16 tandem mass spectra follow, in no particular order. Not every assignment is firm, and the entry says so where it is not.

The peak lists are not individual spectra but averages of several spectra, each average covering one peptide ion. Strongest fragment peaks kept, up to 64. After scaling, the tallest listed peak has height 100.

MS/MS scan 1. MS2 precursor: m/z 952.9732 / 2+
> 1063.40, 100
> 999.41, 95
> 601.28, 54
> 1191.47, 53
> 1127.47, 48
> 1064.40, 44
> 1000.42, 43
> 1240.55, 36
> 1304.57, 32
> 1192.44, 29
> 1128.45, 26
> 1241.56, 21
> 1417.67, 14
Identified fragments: 1063.40: y9; 1191.47: y10; 1304.57: y11; 1417.67: y12; 601.28: b5; 1064.40: y9 13C; 1192.44: y10 13C
Candidate peptides:
1. M[Oxidation]IVQLIQPVAC[Carbamidomethyl]EQGM[Oxidation]R: fairly confident

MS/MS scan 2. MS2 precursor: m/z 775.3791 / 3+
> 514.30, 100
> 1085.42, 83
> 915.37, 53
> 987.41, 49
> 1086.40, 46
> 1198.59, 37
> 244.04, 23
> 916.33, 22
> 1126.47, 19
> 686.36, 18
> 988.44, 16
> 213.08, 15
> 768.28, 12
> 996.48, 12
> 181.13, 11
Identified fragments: 686.36: y6; 915.37: y8; 1085.42: y10; 1198.59: y11; 514.30: b8²⁺; 1126.47: b9; 244.04: b2-NH3; 916.33: y8 13C; 1086.40: y10 13C
Candidate peptides:
1. LM[Oxidation]ENEKHEVIVADNFFTGSK: fairly confident

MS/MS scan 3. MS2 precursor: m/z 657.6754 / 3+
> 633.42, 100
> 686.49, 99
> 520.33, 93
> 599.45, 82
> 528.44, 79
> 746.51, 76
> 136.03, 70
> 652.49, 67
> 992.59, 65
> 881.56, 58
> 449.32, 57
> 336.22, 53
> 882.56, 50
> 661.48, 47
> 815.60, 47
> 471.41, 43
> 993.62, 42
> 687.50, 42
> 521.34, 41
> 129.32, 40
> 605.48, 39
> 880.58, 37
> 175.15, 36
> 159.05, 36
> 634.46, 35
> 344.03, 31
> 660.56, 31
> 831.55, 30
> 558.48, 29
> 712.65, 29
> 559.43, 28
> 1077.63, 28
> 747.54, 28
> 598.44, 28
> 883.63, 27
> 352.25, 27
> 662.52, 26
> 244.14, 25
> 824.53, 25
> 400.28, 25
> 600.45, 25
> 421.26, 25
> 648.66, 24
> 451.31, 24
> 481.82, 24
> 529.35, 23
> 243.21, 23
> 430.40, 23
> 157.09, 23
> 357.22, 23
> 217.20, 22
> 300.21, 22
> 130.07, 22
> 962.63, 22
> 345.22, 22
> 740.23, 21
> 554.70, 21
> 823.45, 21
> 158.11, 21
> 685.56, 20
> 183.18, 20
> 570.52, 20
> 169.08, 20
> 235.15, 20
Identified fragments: 471.41: y4; 528.44: y5; 599.45: y6; 686.49: y7; 344.03: y7²⁺; 815.60: y8; 962.63: y9; 481.82: y9²⁺; 1077.63: y10; 661.48: y12²⁺; 336.22: b3-NH3; 449.32: b4-NH3; 520.33: b5-NH3; 633.42: b6-NH3; 746.51: b7-NH3; 521.34: b5-NH3 13C; 529.35: y5 13C; 600.45: y6 13C; 634.46: b6-NH3 13C; 687.50: y7 13C; 747.54: b7-NH3 13C
Candidate peptides:
1. QSHLAILMDFESAGPARK: fairly confident

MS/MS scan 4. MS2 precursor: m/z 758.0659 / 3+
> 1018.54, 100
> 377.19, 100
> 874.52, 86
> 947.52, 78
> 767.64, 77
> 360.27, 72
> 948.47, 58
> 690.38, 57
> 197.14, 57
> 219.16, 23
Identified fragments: 360.27: y3; 690.38: y6; 874.52: y8; 767.64: y15²⁺; 947.52: b10-NH3; 948.47: b10-NH3 13C
Candidate peptides:
1. QGHVFVAPAGAVTYLANTDGRK: tentative

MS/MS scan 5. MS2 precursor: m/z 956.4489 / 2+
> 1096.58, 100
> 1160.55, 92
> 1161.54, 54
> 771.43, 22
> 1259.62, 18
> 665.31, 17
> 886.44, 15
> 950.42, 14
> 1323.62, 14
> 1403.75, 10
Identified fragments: 665.31: y5; 950.42: y8; 1160.55: y10; 1323.62: y11; 1161.54: y10 13C
Candidate peptides:
1. NSQDGSYPIDAVFM[Oxidation]PVR: fairly confident

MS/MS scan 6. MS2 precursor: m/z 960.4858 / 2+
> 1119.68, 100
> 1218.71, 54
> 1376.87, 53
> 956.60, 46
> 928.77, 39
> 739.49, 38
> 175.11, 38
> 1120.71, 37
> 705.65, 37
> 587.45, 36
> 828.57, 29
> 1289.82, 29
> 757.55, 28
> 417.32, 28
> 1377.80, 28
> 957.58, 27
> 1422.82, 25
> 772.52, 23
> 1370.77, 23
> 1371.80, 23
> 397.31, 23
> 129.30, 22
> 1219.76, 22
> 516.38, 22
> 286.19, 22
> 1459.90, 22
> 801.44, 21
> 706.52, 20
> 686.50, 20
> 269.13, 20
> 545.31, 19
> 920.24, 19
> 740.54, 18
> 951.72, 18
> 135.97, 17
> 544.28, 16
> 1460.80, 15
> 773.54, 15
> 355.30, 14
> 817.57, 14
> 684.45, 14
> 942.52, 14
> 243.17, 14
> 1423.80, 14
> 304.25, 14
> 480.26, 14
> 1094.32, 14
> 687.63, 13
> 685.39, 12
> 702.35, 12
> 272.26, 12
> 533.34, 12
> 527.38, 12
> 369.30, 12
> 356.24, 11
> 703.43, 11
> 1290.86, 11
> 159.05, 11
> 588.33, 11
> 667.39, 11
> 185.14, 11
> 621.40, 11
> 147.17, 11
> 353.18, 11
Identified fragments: 175.11: y1; 304.25: y2; 417.32: y3; 516.38: y4; 587.45: y5; 686.50: y6; 757.55: y7; 828.57: y8; 956.60: y9; 1119.68: y10; 1218.71: y11; 1289.82: y12; 1376.87: y13; 269.13: b3; 397.31: b4; 544.28: b5; 702.35: b7; 801.44: b8; 286.19: y2-H2O; 739.49: y7-H2O; 527.38: b5-NH3; 684.45: b7-H2O; 369.30: a4; 951.72: p-H2O²⁺; 588.33: y5 13C; 957.58: y9 13C; 1120.71: y10 13C; 1219.76: y11 13C; 1290.86: y12 13C; 1377.80: y13 13C
Candidate peptides:
1. PGNQM[Oxidation]SAVYQAAVAVIER: confident

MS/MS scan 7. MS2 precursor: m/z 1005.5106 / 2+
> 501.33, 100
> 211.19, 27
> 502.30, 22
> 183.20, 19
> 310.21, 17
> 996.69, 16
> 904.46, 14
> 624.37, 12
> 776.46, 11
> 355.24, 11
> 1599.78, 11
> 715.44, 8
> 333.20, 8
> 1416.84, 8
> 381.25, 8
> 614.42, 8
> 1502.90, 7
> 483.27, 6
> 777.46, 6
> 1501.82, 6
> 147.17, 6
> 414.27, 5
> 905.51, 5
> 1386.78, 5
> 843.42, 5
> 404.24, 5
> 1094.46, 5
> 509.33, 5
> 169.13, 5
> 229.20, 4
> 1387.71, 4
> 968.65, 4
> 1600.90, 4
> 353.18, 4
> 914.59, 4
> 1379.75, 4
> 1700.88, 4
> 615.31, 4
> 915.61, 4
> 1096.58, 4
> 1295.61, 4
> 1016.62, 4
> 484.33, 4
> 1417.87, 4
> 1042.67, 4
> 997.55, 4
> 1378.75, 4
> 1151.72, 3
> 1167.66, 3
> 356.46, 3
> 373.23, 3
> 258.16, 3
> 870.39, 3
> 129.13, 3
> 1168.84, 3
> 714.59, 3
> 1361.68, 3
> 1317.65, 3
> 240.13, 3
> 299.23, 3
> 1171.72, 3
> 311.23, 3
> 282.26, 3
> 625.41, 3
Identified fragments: 147.17: y1; 333.20: y3; 404.24: y4; 501.33: y5; 614.42: y6; 715.44: y7; 843.42: y8; 914.59: y9; 1042.67: y10; 1171.72: y11; 1386.78: y13; 1501.82: y14; 1700.88: y16; 211.19: b2; 310.21: b3; 381.25: b4; 509.33: b5; 624.37: b6; 968.65: b9; 1096.58: b10; 1167.66: b11; 1295.61: b12; 129.13: y1-H2O; 258.16: y2-H2O; 483.27: y5-H2O; 1378.75: b13-H2O; 1379.75: b13-NH3; 183.20: a2; 282.26: a3; 996.69: p-H2O²⁺; 502.30: y5 13C; 625.41: b6 13C; 1168.84: b11 13C; 1387.71: y13 13C; 1502.90: y14 13C
Candidate peptides:
1. PLVAQDSQEQAQTIPAGEK: confident

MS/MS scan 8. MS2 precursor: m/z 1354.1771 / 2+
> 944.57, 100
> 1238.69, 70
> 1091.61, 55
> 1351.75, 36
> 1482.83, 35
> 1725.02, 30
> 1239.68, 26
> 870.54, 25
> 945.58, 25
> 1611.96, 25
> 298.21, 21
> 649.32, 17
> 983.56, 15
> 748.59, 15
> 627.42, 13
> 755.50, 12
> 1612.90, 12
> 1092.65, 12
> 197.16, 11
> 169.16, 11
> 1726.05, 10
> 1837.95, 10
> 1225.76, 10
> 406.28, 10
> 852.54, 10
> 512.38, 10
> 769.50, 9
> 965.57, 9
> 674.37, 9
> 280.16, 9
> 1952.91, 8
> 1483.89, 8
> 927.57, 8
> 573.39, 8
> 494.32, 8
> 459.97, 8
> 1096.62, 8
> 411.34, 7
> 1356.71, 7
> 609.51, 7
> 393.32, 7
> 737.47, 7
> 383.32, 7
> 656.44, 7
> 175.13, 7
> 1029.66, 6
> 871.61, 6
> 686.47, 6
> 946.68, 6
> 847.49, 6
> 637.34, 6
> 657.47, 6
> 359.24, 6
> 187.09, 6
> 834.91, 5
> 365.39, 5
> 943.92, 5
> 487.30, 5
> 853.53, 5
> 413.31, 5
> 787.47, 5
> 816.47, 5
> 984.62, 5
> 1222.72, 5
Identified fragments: 175.13: y1; 406.28: y3; 649.32: y5; 748.59: y6; 847.49: y7; 944.57: y8; 1091.61: y9; 1238.69: y10; 1351.75: y11; 1482.83: y12; 1611.96: y13; 1725.02: y14; 1837.95: y15; 1952.91: y16; 197.16: b2; 298.21: b3; 411.34: b4; 512.38: b5; 627.42: b6; 755.50: b7; 870.54: b8; 983.56: b9; 1096.62: b10; 1225.76: b11; 1356.71: b12; 927.57: y8-NH3; 280.16: b3-H2O; 393.32: b4-H2O; 494.32: b5-H2O; 609.51: b6-H2O; 737.47: b7-H2O; 852.54: b8-H2O; 965.57: b9-H2O; 169.16: a2; 383.32: a4; 871.61: b8 13C; 945.58: y8 13C; 984.62: b9 13C; 1092.65: y9 13C; 1239.68: y10 13C; 1483.89: y12 13C; 1612.90: y13 13C; 1726.05: y14 13C
Candidate peptides:
1. PVTLTDQDILEMIFFPVVNEAC[Carbamidomethyl]R: confident

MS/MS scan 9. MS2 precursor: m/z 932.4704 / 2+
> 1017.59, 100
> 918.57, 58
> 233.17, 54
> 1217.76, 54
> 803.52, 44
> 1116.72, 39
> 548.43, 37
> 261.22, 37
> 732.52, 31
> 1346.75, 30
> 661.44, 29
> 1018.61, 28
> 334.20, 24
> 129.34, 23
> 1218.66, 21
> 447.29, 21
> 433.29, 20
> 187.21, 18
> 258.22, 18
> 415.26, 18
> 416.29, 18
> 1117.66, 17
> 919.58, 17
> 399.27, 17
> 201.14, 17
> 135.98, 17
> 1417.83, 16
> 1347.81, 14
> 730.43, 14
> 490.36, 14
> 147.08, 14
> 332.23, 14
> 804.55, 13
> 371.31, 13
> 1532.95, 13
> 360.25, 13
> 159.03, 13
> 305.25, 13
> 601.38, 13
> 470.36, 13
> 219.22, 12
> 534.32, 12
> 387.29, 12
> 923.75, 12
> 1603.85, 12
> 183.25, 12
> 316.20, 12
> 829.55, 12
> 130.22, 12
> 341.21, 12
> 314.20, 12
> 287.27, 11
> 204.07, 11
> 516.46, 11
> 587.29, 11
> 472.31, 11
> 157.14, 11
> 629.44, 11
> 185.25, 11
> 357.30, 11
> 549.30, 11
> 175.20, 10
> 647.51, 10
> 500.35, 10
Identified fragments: 147.08: y1; 204.07: y2; 305.25: y3; 433.29: y4; 548.43: y5; 661.44: y6; 732.52: y7; 803.52: y8; 918.57: y9; 1017.59: y10; 1116.72: y11; 1217.76: y12; 1346.75: y13; 1417.83: y14; 1532.95: y15; 1603.85: y16; 261.22: b2; 332.23: b3; 447.29: b4; 647.51: b6; 187.21: y2-NH3; 287.27: y3-H2O; 314.20: b3-H2O; 500.35: b5-H2O; 629.44: b6-H2O; 730.43: b7-H2O; 829.55: b8-H2O; 233.17: a2; 490.36: a5; 923.75: p-H2O²⁺; 549.30: y5 13C; 804.55: y8 13C; 919.58: y9 13C; 1018.61: y10 13C; 1117.66: y11 13C; 1218.66: y12 13C; 1347.81: y13 13C
Candidate peptides:
1. LFADAETVVDAALDQTGK: confident

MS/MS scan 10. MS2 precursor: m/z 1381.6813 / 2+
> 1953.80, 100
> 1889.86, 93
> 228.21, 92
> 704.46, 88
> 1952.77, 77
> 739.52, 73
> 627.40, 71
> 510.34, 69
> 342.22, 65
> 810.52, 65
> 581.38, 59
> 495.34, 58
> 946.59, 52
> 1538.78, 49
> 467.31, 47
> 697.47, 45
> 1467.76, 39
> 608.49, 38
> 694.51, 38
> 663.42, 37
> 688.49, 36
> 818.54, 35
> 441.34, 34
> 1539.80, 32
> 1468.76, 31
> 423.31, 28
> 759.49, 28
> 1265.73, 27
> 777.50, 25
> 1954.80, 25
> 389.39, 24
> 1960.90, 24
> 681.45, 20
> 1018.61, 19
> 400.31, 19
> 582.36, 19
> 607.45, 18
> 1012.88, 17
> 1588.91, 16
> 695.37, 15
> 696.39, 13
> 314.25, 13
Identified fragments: 389.39: y3; 704.46: y6; 946.59: y8; 1265.73: y11; 1467.76: y13; 1538.78: y14; 1012.88: y19²⁺; 228.21: b2; 342.22: b3; 739.52: b7; 810.52: b8; 510.34: b5-NH3; 608.49: b6-H2O; 314.25: a3; 1468.76: y13 13C; 1539.80: y14 13C
Candidate peptides:
1. NINANVIAPGFIASDM[Oxidation]TAELGEELEK: fairly confident

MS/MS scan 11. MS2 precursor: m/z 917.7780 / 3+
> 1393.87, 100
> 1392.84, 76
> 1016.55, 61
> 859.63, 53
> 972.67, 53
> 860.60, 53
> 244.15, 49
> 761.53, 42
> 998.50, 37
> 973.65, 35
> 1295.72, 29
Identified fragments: 859.63: y9; 972.67: y10; 1295.72: y13; 1392.84: y14; 244.15: b2; 1016.55: b8; 998.50: b8-H2O; 973.65: y10 13C
Candidate peptides:
1. NEWHNATYPM[Oxidation]VPGHEIAGVVTEVGK: fairly confident

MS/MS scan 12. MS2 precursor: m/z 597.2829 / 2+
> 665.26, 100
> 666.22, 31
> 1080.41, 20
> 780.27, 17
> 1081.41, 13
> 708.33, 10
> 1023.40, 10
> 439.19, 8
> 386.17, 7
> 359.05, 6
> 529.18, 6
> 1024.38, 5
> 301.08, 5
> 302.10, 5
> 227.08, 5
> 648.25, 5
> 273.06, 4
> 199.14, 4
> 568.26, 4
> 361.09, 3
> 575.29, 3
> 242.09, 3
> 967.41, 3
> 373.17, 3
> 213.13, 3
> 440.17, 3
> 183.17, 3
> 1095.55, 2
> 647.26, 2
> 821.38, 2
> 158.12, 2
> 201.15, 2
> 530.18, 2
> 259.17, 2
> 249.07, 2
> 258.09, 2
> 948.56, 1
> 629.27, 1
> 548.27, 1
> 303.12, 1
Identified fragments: 439.19: y3; 568.26: y4; 665.26: y5; 780.27: y6; 1023.40: y8; 1080.41: y9; 529.18: b5; 258.09: y2-H2O; 647.26: y5-H2O; 648.25: y5-NH3; 386.17: a4; 440.17: y3 13C; 530.18: b5 13C; 666.22: y5 13C; 1024.38: y8 13C; 1081.41: y9 13C
Candidate peptides:
1. LGGWDPEYTR: confident

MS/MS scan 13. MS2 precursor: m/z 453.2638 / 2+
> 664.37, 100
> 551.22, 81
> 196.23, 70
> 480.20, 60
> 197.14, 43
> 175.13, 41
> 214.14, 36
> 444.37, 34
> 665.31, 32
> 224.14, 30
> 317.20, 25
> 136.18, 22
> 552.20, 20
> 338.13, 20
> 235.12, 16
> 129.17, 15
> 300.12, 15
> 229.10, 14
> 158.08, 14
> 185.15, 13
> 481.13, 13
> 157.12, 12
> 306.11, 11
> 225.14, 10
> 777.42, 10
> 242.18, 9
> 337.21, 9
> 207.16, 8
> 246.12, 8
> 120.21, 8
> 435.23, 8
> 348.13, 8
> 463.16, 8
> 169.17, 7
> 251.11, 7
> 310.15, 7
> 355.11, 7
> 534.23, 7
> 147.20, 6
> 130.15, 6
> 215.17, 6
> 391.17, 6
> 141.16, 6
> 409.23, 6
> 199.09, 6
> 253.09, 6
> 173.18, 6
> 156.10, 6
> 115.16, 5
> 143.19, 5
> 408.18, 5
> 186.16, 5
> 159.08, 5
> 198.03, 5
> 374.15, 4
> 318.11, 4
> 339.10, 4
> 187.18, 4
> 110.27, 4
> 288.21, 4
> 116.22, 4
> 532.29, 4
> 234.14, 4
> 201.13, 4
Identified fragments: 175.13: y1; 246.12: y2; 317.20: y3; 480.20: y4; 551.22: y5; 664.37: y6; 777.42: y7; 242.18: b2; 157.12: y1-H2O; 158.08: y1-NH3; 229.10: y2-NH3; 300.12: y3-NH3; 463.16: y4-NH3; 534.23: y5-NH3; 224.14: b2-H2O; 337.21: b3-H2O; 338.13: b3-NH3; 408.18: b4-H2O; 409.23: b4-NH3; 214.14: a2; 444.37: p-H2O²⁺; 136.18: imm. Y; 481.13: y4 13C; 552.20: y5 13C; 665.31: y6 13C
Candidate peptides:
1. QLLAYAAR: confident

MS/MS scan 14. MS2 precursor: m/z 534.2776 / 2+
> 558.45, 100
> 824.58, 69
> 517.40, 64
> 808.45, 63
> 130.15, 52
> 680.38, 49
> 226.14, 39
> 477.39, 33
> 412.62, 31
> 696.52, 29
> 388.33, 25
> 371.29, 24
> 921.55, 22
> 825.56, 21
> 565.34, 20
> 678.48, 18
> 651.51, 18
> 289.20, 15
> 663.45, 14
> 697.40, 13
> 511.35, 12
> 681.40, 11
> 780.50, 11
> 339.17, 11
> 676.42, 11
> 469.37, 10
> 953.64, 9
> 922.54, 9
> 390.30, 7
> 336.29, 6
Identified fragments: 388.33: y3; 558.45: y5; 824.58: y7; 412.62: y7²⁺; 953.64: y8; 477.39: y8²⁺; 680.38: b6; 808.45: b7; 921.55: b8; 130.15: y1-NH3; 371.29: y3-NH3; 678.48: y6-NH3; 226.14: b2-H2O; 681.40: b6 13C; 825.56: y7 13C; 922.54: b8 13C
Candidate peptides:
1. NEEHVAQIK: confident

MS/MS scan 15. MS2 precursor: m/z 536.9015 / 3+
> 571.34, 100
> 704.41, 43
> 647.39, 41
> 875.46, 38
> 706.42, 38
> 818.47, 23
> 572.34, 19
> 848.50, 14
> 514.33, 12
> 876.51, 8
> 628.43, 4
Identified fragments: 647.39: y6; 704.41: y7; 818.47: y9; 875.46: y10; 514.33: b6; 571.34: b7; 848.50: b10; 706.42: a8; 876.51: y10 13C
Candidate peptides:
1. REGGGGGYGGGGGGGWRD: fairly confident

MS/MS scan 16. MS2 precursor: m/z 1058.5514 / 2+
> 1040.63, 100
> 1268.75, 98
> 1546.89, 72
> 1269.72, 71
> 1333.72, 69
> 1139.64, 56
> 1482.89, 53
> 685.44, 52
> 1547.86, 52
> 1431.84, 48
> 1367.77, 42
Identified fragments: 1431.84: y12; 1546.89: y13; 685.44: b7; 1547.86: y13 13C
Candidate peptides:
1. LAVTNADVEVLQAEM[Oxidation]ELVR: tentative

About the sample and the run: The analysed material came from Zea mays. The method of fragmentation was HCD. MS2 resolution: low (0.5 m/z tolerance).